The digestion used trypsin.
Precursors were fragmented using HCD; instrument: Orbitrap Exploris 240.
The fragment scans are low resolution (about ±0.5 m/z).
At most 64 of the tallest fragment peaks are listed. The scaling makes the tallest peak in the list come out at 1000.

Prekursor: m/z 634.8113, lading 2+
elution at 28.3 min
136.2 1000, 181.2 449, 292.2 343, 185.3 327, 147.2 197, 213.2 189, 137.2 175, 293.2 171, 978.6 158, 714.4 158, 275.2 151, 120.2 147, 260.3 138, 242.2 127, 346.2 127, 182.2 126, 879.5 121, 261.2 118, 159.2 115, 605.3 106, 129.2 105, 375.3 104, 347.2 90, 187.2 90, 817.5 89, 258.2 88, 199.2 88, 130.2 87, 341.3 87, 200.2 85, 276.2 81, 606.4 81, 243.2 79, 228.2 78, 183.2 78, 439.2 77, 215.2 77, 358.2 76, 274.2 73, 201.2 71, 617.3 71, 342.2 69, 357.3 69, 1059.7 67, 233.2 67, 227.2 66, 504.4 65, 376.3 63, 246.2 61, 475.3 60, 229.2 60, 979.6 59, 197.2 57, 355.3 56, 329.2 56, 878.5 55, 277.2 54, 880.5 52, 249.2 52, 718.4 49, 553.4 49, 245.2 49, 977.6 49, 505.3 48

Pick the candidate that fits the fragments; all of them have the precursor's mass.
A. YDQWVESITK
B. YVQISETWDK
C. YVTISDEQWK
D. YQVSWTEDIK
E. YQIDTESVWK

D, peptide YQVSWTEDIK.

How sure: high, 99%
Fragment ions: y1+ at 147.2 | y2+ at 260.3 | y3+ at 375.3 | y4+ at 504.4 | y5+ at 605.3 | y7+ at 878.5 | y8+ at 977.6 | y9++ at 553.4 | b2+ at 292.2 | y1-H2O+ at 129.2 | y2-H2O+ at 242.2 | y3-H2O+ at 357.3 | y3-NH3+ at 358.2 | b2-H2O+ at 274.2 | b2-NH3+ at 275.2 | immonium W at 159.2